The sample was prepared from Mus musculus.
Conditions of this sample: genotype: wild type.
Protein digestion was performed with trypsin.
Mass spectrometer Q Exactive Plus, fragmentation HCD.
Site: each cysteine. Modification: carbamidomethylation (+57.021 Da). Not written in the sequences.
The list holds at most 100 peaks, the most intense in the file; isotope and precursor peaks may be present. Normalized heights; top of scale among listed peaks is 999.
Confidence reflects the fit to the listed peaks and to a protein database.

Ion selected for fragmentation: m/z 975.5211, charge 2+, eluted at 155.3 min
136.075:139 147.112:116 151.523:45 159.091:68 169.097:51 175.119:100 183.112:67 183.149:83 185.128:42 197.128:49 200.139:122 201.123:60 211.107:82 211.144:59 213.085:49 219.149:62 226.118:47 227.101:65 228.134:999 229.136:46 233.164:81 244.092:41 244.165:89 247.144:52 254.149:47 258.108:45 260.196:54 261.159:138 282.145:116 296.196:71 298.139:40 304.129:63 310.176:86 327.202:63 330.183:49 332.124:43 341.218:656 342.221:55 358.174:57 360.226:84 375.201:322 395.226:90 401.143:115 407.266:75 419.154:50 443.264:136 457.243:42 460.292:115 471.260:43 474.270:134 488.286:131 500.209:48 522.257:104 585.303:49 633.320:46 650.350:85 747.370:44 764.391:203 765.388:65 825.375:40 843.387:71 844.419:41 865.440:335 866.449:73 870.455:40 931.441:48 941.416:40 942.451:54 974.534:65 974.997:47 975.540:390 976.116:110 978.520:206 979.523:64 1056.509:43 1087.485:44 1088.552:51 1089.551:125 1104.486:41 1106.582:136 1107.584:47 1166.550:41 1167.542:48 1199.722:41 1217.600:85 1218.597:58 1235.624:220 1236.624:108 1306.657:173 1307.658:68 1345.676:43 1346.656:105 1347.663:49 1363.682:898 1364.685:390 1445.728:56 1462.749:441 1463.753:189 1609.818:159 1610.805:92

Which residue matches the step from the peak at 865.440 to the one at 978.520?
The spacing of 113.080 matches leucine or isoleucine (L/I), whose residue mass is 113.084.

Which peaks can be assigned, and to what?
y1 +K	147.11
y2 +L	260.20
y3 +F	407.27
y5 +QD	650.35
y6 +N	764.39
y7 +T	865.44
y8 +L	978.52
y9 +Q	1106.58
y10 +E	1235.62
y11 +A	1306.66
y12 +G	1363.68
y13 +V	1462.75
y14 +F	1609.82
b2 +IN	228.13
b3 +L	341.22
b4 +F	488.29
y5-NH3	633.32
y6-NH3	747.37
y9-NH3	1089.55
y12-H2O	1345.68
y12-NH3	1346.66
y13-NH3	1445.73
b2-NH3	211.11
b4-NH3	471.26
a2	200.14
a4	460.29
internal-FV-CO	219.15
internal-LF-CO	233.16
internal-QD	244.09
internal-FV	247.14
internal-EQ	258.11
internal-LF	261.16
internal-LFV	360.23
internal-NLF	375.20
internal-NLFV	474.27
b2 iso1	229.14
b3 iso1	342.22
y6 iso1	765.39
y7 iso1	866.45
y8 iso1	979.52
y9 iso1	1107.58
y10 iso1	1236.62
y11 iso1	1307.66
y12-NH3 iso1	1347.66
y12 iso1	1364.69
y13 iso1	1463.75

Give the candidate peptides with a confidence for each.
INLFVGAEQLTNQDFLK (secure)